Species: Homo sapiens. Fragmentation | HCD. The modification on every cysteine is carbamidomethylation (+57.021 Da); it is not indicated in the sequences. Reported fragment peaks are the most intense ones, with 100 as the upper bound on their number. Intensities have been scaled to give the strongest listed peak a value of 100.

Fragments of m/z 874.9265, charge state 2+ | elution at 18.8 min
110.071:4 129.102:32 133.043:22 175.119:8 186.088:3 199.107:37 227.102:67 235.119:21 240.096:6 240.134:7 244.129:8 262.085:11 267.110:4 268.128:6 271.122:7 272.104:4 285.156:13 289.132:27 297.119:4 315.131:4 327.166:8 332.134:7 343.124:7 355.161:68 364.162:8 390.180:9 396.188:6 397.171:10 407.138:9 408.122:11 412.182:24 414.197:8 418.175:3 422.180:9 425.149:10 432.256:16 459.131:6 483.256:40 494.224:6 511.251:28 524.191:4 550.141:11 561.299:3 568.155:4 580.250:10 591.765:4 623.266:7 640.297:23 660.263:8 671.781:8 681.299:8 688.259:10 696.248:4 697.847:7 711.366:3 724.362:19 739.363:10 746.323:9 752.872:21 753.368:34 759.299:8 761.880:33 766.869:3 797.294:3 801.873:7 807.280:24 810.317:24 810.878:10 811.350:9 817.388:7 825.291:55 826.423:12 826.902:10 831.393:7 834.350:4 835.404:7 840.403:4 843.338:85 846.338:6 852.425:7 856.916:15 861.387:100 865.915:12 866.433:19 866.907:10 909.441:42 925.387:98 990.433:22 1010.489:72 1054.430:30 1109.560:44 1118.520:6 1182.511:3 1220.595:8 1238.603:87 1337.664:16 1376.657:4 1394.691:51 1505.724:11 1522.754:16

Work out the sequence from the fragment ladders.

For precursor m/z 874.9265 and charge 2+: neutral mass 1747.838 Da.

Reading from the C-terminal end, the y series starts at water plus a proton (19.018):
y ion 432.256: +413.238 = an unassigned stretch
y ion 561.299: +129.043 = E
y ion 724.362: +163.063 = Y
y ion 852.425: +128.063 = Q
y ion 909.441: +57.016 = G
y ion 1010.489: +101.048 = T
y ion 1109.560: +99.071 = V
y ion 1238.603: +129.043 = E
y ion 1337.664: +99.061 = V
y ion 1394.691: +57.027 = G
y ion 1522.754: +128.063 = Q
MH+ exceeds the last y ion by 226.09, corresponding to possibly E + P (order not shown)

b ladder, read from the N-terminal end, beginning with a proton (1.007):
b2 227.102: +226.095 = possibly E + P (order not shown)
b3 355.161: +128.059 = Q
b4 412.182: +57.021 = G
b5 511.251: +99.069 = V
b6 640.297: +129.046 = E
b7 739.363: +99.066 = V
b8 840.403: +101.040 = T

From these steps alone: {226.095}QGVEVTGQYE{413.238}.

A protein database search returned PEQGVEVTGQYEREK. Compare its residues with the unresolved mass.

226.095: PE, 226.095 by calculation
413.238: REK, 413.239 by calculation
The whole peptide comes to 1747.838 Da, against 1747.838 measured.

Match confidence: confident, 99%
What each peak is:
mz,ion
129.102,y1-H2O+
186.088,internal-QG
199.107,a2+
227.102,b2+
285.156,internal-QGV
297.119,internal-EQG-H2O
315.131,internal-EQG
327.166,a3+
355.161,b3+
412.182,b4+
414.197,internal-EQGV
432.256,y3+
483.256,a5+
494.224,b5-NH3+
511.251,b5+
561.299,y4+
623.266,b6-NH3+
640.297,b6+
697.847,y12++
711.366,a7+
724.362,y5+
739.363,b7+
752.872,y13-H2O++
753.368,y13-NH3++
761.880,y13++
801.873,b14++
817.388,y14-H2O++
835.404,y6-NH3+
840.403,b8+
852.425,y6+
865.915,precursor-H2O++
909.441,y7+
1010.489,y8+
1109.560,y9+
1220.595,y10-H2O+
1238.603,y10+
1337.664,y11+
1394.691,y12+
1505.724,y13-NH3+
1522.754,y13+